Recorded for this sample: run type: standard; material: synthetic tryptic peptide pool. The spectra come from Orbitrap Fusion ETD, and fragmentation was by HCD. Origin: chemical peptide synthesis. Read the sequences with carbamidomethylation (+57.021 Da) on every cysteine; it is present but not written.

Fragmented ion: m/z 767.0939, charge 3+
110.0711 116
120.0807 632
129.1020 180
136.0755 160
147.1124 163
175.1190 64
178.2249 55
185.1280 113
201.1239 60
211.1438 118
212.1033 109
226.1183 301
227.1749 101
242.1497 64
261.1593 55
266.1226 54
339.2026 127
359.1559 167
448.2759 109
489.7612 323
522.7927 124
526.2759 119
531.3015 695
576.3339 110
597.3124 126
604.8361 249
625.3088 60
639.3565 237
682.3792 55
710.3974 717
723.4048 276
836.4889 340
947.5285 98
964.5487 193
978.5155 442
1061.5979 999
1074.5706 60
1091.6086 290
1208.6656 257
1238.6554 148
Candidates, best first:
* IFHQLAPNGIFPQLFQSTIK (confidence 0.99)
PTMs: none | Share of listed intensity explained: 84% | Residues whose order the peaks leave open: I1-F2, H3-Q4, P7-G9, S17-I19
Peak labels: 1061.5979: y9, 710.3974: b6, 531.3015: y9^2, 120.0807: imm. F, 978.5155: b9, 836.4889: y7, 489.7612: b9^2, 226.1183: internal-PQ, 723.4048: y6, 1208.6656: y10, 604.8361: y10^2, 639.3565: b5, 964.5487: y8, 129.1020: y1-H2O, 147.1124: y1, 1238.6554: b11, 339.2026: internal-PQL, 522.7927: y9-NH3^2, 526.2759: b4, 110.0711: imm. H, 185.1280: internal-LA, 576.3339: y5, 212.1033: internal-PN, 448.2759: y4, 242.1497: internal-QL, 1074.5706: b10-NH3, 261.1593: b2, 266.1226: internal-HQ